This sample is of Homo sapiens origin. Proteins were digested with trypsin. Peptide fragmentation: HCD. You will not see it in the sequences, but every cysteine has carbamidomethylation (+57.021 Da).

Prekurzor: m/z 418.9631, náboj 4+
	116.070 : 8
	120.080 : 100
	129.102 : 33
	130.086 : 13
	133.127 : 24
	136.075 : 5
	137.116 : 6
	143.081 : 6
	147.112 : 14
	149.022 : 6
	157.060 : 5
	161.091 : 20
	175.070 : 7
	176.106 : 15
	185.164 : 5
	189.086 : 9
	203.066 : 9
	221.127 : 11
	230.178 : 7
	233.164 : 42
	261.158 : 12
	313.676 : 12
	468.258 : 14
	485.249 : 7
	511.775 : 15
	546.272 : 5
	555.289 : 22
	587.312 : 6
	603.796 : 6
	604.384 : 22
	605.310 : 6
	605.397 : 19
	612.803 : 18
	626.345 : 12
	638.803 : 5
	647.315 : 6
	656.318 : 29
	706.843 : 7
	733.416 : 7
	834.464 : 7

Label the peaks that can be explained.
147.112: y1 +K | 733.416: y6 | 834.464: y7 +T | 468.258: y8^2 +T | 511.775: y9^2 +S | 555.289: y10^2 +S | 612.803: y11^2 +D | 656.318: y12^2 +S | 706.843: y13^2 +T | 261.158: b2 +LF | 129.102: y1-H2O | 130.086: y1-NH3 | 587.312: y5-H2O | 603.796: y11-H2O^2 | 647.315: y12-H2O^2 | 233.164: a2 | 157.060: internal SS-H2O | 161.091: internal TS-CO | 175.070: internal SS | 189.086: internal TS | 203.066: internal SD | 120.080: immonium F

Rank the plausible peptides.
LFTSDSSTTKENSKK (high, 99%)